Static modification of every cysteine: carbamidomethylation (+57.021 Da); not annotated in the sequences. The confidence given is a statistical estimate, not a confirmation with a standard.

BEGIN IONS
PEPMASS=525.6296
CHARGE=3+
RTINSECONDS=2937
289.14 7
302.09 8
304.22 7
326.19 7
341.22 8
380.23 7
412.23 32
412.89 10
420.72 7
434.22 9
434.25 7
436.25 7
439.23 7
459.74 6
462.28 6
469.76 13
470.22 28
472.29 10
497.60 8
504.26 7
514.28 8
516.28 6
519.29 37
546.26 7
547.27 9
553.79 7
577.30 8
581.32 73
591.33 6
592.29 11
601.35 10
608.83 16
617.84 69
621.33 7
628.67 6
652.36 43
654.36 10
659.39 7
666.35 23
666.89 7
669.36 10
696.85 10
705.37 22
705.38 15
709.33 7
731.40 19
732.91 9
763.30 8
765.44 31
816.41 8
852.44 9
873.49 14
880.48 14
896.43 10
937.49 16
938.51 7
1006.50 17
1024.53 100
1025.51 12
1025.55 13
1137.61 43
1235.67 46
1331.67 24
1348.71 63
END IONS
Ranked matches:
  LLNPLSGDLAFMRK 0.99
Share of listed intensity explained: 58%
Protein: Phenylalanine--tRNA ligase beta subunit (pheT, A0A3M7TGJ8)
Species: Chryseobacterium nematophagum
Order not fixed by the main ion series: M12-K14
Assignments:
- 341.22: b3
- 412.23: y11^3
- 434.25: y3
- 470.22: PLSGD internal
- 504.26: y9-NH3^2
- 581.32: y4
- 608.83: y11-H2O^2
- 617.84: y11^2
- 652.36: y5
- 666.35: y12-NH3^2
- 731.40: y13^2
- 765.44: y6
- 880.48: y7
- 937.49: y8
- 1006.50: y9-H2O
- 1024.53: y9
- 1137.61: y10
- 1331.67: y12-NH3
- 1348.71: y12

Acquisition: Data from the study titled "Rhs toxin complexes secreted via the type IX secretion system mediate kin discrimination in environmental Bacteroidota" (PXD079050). The origin of the sample is Chryseobacterium nematophagum. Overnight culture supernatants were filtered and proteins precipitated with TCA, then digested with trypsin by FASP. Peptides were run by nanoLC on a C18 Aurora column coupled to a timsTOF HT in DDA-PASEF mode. Sample details: material: culture supernatant (secreted proteins); time: overnight culture; extract: TCA precipitation. The proteins had been digested by trypsin. Spectra were acquired on timsTOF HT.